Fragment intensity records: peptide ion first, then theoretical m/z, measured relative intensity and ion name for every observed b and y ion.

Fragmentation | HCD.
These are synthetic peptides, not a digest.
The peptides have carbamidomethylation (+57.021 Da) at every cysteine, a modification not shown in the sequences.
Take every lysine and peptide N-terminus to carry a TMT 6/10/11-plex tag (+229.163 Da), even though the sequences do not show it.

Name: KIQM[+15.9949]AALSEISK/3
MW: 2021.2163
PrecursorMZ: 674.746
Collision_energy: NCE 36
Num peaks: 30
232.158 1 y2²⁺
288.700 1 y3²⁺
294.218 9 b1²⁺
350.760 13 b2²⁺
376.276 26 y1
414.789 46 b3²⁺
463.308 81 y2
488.307 21 b4²⁺
523.825 36 b5²⁺
559.344 63 b6²⁺
576.392 54 y3
587.428 12 b1
615.886 29 b7²⁺
659.402 14 b8²⁺
700.512 5 b2
705.434 36 y4
723.923 17 b9²⁺
780.465 5 b10²⁺
792.466 100 y5
823.981 2 b11²⁺
828.571 8 b3
905.551 42 y6
975.606 3 b4
976.588 24 y7
1046.643 4 b5
1047.625 16 y8
1117.680 3 b6
1194.660 1 y9
1230.764 2 b7
1446.839 2 b9

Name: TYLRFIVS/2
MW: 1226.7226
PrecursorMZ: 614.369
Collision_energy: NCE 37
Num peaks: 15
106.050 5 y1
205.118 19 y2
331.218 19 b1
382.237 100 b4²⁺
455.771 37 b5²⁺
494.281 52 b2
512.313 79 b6²⁺
561.847 74 b7²⁺
607.365 42 b3
621.372 10 y5
734.456 15 y6
763.466 3 b4
897.519 37 y7
910.535 6 b5
1023.619 15 b6

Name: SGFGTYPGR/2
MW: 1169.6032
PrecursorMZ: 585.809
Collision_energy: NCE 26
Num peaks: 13
175.119 31 y1
317.202 17 b1
329.193 24 y3
374.224 5 b2
492.257 9 y4
521.292 14 b3
578.314 7 b4
650.326 13 y6
679.361 30 b5
797.394 7 y7
842.425 100 b6
854.416 22 y8
996.499 28 b8

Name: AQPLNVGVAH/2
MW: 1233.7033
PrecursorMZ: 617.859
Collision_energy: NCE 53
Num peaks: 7
156.077 73 y1
227.114 12 y2
301.207 46 b1
429.266 100 b2
526.319 7 b3
639.403 10 b4
753.446 14 b5

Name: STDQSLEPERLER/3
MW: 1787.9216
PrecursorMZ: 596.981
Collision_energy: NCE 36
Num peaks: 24
175.119 59 y1
287.177 25 y4²⁺
304.162 6 y2
317.202 6 b1
400.225 100 y6²⁺
417.246 9 y3
418.250 6 b2
464.746 3 y7²⁺
521.288 6 y8²⁺
533.277 72 b3
564.804 6 y9²⁺
628.833 81 y10²⁺
661.335 28 b4
686.347 6 y11²⁺
686.849 16 b10²⁺
736.871 9 y12²⁺
743.391 3 b11²⁺
748.367 56 b5
799.442 16 y6
807.912 53 b12²⁺
861.452 22 b6
928.485 3 y7
990.494 34 b7
1216.589 3 b9

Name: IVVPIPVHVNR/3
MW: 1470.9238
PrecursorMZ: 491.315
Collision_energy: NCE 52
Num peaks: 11
175.119 13 y1
263.148 6 y4²⁺
289.162 6 y2
343.254 59 b1
388.230 10 y3
442.323 100 b2
525.289 10 y4
541.391 53 b3
624.358 3 y5
721.410 8 y6
751.528 1 b5

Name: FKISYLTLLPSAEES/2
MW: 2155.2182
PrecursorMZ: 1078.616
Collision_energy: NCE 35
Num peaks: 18
106.050 3 y1
235.092 6 y2
364.135 2 y3
377.239 2 b1
435.172 3 y4
619.257 41 y6
656.407 100 b7²⁺
712.950 41 b8²⁺
732.341 4 y7
734.497 14 b2
769.492 14 b9²⁺
847.581 12 b3
934.613 10 b4
1097.676 8 b5
1210.760 11 b6
1311.808 13 b7
1424.892 9 b8
1537.976 4 b9

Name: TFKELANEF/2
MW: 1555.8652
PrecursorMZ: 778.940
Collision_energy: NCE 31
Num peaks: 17
166.086 1 y1
331.218 7 b1
409.172 2 y3
478.286 4 b2
482.797 31 b4²⁺
539.339 36 b5²⁺
574.858 43 b6²⁺
593.293 1 y5
631.879 55 b7²⁺
696.400 100 b8²⁺
835.544 4 b3
964.587 8 b4
1077.671 8 b5
1079.593 5 y7
1148.708 8 b6
1226.662 8 y8
1262.751 3 b7